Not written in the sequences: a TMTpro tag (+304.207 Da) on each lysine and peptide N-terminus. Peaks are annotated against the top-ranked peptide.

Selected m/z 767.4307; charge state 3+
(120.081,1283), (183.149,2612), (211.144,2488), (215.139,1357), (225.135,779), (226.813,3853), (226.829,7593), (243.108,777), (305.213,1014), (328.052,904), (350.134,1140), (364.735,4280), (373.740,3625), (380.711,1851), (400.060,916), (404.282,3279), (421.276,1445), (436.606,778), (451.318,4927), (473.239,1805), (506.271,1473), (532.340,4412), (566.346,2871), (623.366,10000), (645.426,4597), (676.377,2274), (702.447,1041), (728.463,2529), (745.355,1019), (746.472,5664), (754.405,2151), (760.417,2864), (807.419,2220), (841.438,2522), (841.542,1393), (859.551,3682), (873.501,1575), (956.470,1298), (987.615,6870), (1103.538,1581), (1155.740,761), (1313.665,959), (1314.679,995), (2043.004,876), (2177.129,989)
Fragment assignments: y1 at 451.318; y2 at 566.346; y3 at 623.366; y4 at 754.405; y5 at 841.438; y6 at 956.470; y7 at 1103.538; y9 at 1313.665; b1 at 404.282; b2 at 532.340; b3 at 645.426; b4 at 746.472; b5 at 859.551; b6 at 987.615; b4-H2O at 728.463; b5-H2O at 841.542; int. PI-CO at 183.149; int. PI at 211.144; int. IT at 215.139; int. FDS at 350.134; int. PIFD at 473.239; immonium F at 120.081; cleaved tag at 305.213; y9 13C at 1314.679
Peptide candidates: {"VQITLQPIFDSMGDK": 0.99}
Modified residues: only the fixed ones
Chemical formula: C91[13C]14H172N20[15N]4O30S
Calculated monoisotopic mass: 2299.2743 Da
Bonds covered: 13 of 14
Source protein: histidine kinase (B9G79_07180, A0A1Z3N7E7)
Position in protein: 88-102
Measured neutral mass: 2299.270 Da
Residues whose order the peaks leave open: P7-I8

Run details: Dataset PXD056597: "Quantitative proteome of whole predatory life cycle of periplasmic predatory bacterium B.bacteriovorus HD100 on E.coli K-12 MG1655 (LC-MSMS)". Origin (species): Bdellovibrio bacteriovorus HD100. Sample details: strain: HD100 and K-12 MG1655; material: cell pellet; genotype: wild type; medium: Ca/HEPES buffer. Digested with trypsin. Instrument used: Orbitrap Fusion Lumos.